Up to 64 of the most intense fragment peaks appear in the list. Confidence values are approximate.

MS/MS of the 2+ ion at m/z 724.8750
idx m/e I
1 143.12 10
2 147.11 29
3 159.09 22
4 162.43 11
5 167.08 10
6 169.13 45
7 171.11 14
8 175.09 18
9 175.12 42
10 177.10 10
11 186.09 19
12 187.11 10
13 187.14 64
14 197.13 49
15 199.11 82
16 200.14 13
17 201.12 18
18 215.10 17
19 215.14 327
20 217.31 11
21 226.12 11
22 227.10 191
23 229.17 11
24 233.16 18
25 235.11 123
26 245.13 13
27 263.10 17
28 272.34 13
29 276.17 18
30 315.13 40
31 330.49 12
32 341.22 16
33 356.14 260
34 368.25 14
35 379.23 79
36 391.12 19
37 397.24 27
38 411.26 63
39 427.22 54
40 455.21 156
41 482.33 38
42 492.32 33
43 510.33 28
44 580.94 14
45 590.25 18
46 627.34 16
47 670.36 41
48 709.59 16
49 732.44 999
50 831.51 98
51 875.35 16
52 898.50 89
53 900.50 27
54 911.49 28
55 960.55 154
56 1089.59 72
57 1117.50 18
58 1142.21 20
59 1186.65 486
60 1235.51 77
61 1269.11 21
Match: DFPEEVPFVITR
Confidence: 99%
Formula: C68H101N15O20 | Precursor error: +0.5 ppm | Explained intensity: 75% | Backbone bonds with an ion: 7 of 11 | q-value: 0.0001 | Protein's organism: Mus musculus | Stretches of unproven order: D1-F2, P7-I10
Interpreted peaks: 175.12 (y1) | 276.17 (y2) | 732.44 (y6) | 831.51 (y7) | 960.55 (y8) | 1089.59 (y9) | 1186.65 (y10) | 263.10 (b2) | 235.11 (a2) | 169.13 (internal VP-CO) | 187.14 (internal IT-CO) | 197.13 (internal VP) | 199.11 (internal PE-CO) | 215.14 (internal IT) | 227.10 (internal PE) | 245.13 (internal FP) | 356.14 (internal PEE) | 455.21 (internal PEEV)

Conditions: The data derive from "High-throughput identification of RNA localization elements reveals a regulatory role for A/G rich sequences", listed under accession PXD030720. The sample derives from Mus musculus. Conditions of this sample: material: RNA pull-down eluate from differentiated neuronal cell lysate; extract: desthiobiotinylated RNA affinity purification. Digestion of the proteins employed trypsin. Note that the instrument was Q Exactive HF. These are deconvoluted peaks, so an ion of higher charge, the precursor included, can appear at its 1+ m/z.